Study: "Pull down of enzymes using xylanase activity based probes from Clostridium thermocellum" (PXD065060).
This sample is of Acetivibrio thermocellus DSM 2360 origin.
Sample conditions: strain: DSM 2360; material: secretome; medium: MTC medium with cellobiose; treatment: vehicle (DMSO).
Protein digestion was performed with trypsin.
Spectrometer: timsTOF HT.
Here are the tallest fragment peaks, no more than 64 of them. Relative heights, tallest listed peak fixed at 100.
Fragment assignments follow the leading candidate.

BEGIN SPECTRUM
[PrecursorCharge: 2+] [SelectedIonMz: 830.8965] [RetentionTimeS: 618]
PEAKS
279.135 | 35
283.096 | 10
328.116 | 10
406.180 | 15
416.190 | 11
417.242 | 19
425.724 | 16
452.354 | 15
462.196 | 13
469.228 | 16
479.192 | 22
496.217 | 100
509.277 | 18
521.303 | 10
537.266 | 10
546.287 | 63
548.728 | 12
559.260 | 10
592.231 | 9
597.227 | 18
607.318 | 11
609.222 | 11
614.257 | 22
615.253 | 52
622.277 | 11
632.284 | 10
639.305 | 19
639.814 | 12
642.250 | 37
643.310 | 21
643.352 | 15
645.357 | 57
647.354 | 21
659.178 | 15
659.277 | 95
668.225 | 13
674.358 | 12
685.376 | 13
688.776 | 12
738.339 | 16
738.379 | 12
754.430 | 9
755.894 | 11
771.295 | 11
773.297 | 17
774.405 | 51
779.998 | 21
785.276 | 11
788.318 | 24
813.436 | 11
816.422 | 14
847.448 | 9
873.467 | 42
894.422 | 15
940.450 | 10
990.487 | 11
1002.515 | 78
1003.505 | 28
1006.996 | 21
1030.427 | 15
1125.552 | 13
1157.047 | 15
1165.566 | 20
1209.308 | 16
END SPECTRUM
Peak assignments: 496.217 (b5), 659.277 (b6), 1002.515 (y8), 546.287 (y4), 645.357 (y5), 774.405 (y6), 873.467 (y7), 642.250 (b6-NH3), 788.318 (b7), 479.192 (b5-NH3), 1165.566 (y9), 417.242 (y3), 771.295 (b7-NH3)
Assignment: VN(-nh3)GNQYEVEVEEIR, probability 0.25; VNGN(-nh3)QYEVEVEEIR, probability 0.25; VNGNQ(-nh3)YEVEVEEIR, probability 0.20